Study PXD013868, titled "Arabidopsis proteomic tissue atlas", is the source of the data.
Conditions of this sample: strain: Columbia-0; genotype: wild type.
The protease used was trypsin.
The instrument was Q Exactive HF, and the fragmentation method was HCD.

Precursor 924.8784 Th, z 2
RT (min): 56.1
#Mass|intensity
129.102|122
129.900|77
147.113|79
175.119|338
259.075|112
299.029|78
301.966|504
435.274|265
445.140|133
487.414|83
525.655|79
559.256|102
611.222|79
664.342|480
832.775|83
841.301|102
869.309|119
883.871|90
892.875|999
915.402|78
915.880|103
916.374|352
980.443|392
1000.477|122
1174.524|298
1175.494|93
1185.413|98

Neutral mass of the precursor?
First m/z − 1.00728, then × 2: 1847.742 Da.

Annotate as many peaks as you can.
y1+ (175.119) | y3+ (435.274) | y6+ (664.342) | y9+ (980.443) | y10++ (559.256) | y11+ (1174.524) | b2+ (259.075) | b4+ (445.140) | b8+ (869.309) | b11+ (1185.413) | prec-CH4SO++ (892.875) | prec-H2O++ (915.880)

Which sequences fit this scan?
[Gln->pyro-Glu]-QM[Oxidation]EGETGHSNDGGDLFR
Conf.: 99%

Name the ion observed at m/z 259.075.
The ion b2+ gives the peak at m/z 259.075; it corresponds to the first 2 residues (QM), charge 1+.